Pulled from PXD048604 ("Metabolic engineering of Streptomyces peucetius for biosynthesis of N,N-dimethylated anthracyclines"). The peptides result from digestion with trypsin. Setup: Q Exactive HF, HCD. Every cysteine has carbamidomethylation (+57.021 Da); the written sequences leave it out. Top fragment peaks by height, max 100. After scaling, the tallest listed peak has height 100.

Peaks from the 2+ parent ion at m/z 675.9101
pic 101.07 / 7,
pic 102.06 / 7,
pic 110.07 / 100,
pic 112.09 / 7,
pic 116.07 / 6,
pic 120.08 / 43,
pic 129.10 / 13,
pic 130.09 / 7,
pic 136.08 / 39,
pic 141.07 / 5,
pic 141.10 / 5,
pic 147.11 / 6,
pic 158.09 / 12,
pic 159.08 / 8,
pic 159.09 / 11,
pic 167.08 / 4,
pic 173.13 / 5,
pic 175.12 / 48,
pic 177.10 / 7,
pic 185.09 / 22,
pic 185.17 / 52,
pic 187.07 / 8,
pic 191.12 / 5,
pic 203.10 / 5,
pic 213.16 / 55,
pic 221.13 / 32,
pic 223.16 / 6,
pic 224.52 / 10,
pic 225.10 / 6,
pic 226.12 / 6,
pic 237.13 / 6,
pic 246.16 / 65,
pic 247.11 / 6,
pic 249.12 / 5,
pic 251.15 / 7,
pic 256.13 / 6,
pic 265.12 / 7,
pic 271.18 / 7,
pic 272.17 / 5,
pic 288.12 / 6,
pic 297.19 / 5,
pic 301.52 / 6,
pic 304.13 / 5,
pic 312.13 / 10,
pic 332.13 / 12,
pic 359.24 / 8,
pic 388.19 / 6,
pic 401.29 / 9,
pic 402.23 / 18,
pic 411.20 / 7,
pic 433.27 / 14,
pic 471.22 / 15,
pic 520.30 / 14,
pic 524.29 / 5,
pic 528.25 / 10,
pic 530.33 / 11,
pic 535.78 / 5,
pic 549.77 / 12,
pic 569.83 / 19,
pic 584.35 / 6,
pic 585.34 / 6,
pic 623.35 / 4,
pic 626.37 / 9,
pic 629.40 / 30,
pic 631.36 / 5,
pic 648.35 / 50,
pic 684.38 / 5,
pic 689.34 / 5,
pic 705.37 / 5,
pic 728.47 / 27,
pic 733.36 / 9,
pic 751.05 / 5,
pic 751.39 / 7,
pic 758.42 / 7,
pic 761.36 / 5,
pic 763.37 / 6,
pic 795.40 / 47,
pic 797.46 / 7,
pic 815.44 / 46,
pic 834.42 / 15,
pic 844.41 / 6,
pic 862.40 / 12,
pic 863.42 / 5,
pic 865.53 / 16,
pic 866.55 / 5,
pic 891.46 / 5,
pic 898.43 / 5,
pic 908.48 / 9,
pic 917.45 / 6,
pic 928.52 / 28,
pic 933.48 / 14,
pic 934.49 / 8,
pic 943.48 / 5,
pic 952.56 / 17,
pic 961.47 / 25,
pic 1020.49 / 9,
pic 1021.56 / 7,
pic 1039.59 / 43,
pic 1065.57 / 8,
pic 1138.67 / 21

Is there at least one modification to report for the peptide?
No, nothing to report.

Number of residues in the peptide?
It has 12 residues.

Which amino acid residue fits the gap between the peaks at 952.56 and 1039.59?
The match is serine (S): gap 87.03, residue mass 87.03.

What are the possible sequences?
1. VLVSSHVVELLR	secure

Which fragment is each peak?
102.06: Imm-E | 110.07: Imm-H | 112.09: Imm-R-NH3 | 158.09: y1-NH3 | 175.12: y1 | 185.17: a2 | 213.16: b2 | 271.18: y2-NH3 | 312.13: internal SSH | 401.29: y3 | 411.20: internal VSSH | 433.27: y7^2 | 520.30: y9^2 | 530.33: y4 | 569.83: y10^2 | 623.35: b6 | 626.37: y11^2 | 629.40: y5 | 728.47: y6 | 865.53: y7 | 952.56: y8 | 1039.59: y9 | 1138.67: y10
Probable co-eluting peptide: IDDRFNTVHLGGLNLDAR (3+, m/z 676.02): 246.16: y2 | 758.42: y7 | 761.36: b6 | 815.44: y8 | 862.40: b7 | 928.52: y9 | 961.47: b8